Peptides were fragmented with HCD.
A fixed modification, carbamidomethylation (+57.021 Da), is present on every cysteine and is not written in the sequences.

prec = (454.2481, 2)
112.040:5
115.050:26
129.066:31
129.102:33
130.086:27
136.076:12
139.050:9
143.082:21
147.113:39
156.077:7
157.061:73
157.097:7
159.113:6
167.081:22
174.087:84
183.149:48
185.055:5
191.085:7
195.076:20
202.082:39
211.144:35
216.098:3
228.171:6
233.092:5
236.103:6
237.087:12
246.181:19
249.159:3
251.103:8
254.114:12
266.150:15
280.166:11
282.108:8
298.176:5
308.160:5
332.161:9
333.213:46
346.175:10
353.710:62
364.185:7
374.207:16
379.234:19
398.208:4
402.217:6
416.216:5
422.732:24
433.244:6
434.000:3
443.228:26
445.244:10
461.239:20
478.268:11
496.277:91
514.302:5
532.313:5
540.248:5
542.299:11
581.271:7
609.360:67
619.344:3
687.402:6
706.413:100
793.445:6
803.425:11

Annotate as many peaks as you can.
y1 +K = 147.113, y2 +V = 246.181, y3 +S = 333.213, y4 +Y = 496.277, y5 +L = 609.360, y6 +P = 706.413, y6(2+) = 353.710, y7 +S = 793.445, b2 +NS = 202.082, y1-18 = 129.102, y1-17 = 130.086, y2-18 = 228.171, y4-18 = 478.268, b2-17 = 185.055, b3-17 = 282.108, a2 = 174.087, p-18(2+) = 445.244, internal PL-28 = 183.149, internal PL = 211.144, internal YS-18 = 233.092, internal YS = 251.103, internal SPL-18 = 280.166, internal SPL = 298.176, internal LYS-18 = 346.175, internal LYS = 364.185, internal PLY = 374.207, internal SPLY = 461.239, imm Y = 136.076

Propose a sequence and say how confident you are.
NSPLYSVK
Match probability: 0.99

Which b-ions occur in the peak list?
b2.

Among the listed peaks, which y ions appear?
y1, y2, y3, y4, y5, y6 and y7.